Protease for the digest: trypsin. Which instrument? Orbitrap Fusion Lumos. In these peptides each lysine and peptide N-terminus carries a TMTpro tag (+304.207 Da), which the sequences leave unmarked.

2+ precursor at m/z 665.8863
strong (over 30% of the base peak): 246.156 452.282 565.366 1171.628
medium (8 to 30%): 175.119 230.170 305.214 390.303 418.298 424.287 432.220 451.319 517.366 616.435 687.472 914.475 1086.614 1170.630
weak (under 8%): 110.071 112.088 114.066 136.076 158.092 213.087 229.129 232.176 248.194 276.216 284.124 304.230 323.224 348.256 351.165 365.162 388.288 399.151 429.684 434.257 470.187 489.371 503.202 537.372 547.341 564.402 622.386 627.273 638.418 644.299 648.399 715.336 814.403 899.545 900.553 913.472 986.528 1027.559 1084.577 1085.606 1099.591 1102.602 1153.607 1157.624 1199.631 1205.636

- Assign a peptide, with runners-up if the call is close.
  * LVVAPDADAR - secure, 99%

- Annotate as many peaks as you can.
  - y1, 175.119
- y2, 246.156
- y4, 432.220
- y6, 644.299
- y7, 715.336
- y8, 814.403
- y9, 913.472
- b1, 418.298
- b2, 517.366
- b3, 616.435
- b4, 687.472
- b6, 899.545
- b8, 1085.606
- y1-NH3, 158.092
- y2-NH3, 229.129
- y6-NH3, 627.273
- a1, 390.303
- a2, 489.371
- internal-PD, 213.087
- internal-APD, 284.124
- internal-PDAD, 399.151
- internal-PDADA, 470.187
- imm(R-NH3), 112.088
- intact tag, 305.214